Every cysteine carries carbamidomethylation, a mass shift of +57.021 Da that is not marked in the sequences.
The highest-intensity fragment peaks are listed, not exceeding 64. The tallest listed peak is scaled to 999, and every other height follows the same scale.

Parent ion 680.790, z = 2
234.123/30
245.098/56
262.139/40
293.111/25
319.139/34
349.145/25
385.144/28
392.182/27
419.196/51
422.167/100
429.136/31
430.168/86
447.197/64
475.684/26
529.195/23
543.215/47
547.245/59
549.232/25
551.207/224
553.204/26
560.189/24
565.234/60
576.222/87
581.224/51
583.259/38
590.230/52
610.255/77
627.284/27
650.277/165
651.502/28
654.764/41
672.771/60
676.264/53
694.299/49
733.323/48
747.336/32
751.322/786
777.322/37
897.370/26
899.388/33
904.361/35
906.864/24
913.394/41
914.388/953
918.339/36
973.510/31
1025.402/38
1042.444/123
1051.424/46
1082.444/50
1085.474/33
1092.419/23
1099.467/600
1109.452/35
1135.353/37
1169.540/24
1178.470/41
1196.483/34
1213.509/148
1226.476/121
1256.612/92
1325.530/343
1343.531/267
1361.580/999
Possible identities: {"FNGQYTVECDK": "99%"}
Mods: only the fixed ones | Chemical formula: C58H85N15O21S | Calculated monoisotopic mass: 1359.5765 Da | Share of listed intensity explained: 51% | Bonds covered: 9 of 10 | Protein match: Peptidase A1 domain-containing protein (PDIGIT_LOCUS8039, A0A9W4UGL7) | Organism: Periconia digitata
Assignments: 234.123 (a2); 262.139 (y2); 319.139 (b3); 422.167 (y3); 430.168 (b4-17); 447.197 (b4); 551.207 (y4); 610.255 (b5); 650.277 (y5); 733.323 (y6-18); 751.322 (y6); 897.370 (y7-17); 914.388 (y7); 1025.402 (y8-17); 1042.444 (y8); 1082.444 (y9-17); 1099.467 (y9); 1213.509 (y10)

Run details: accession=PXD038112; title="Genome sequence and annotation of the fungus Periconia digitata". organism=Periconia digitata. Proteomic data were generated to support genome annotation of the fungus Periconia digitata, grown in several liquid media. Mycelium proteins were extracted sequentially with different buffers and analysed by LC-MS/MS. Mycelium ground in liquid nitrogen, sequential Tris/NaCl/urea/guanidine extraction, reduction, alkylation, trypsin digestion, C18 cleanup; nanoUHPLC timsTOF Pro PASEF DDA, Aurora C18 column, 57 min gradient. Recorded for this sample: strain: Y3 (CNCM I-4278); material: mycelium. Enzyme used for proteolysis: trypsin. The experiment used timsTOF Pro as its mass spectrometer.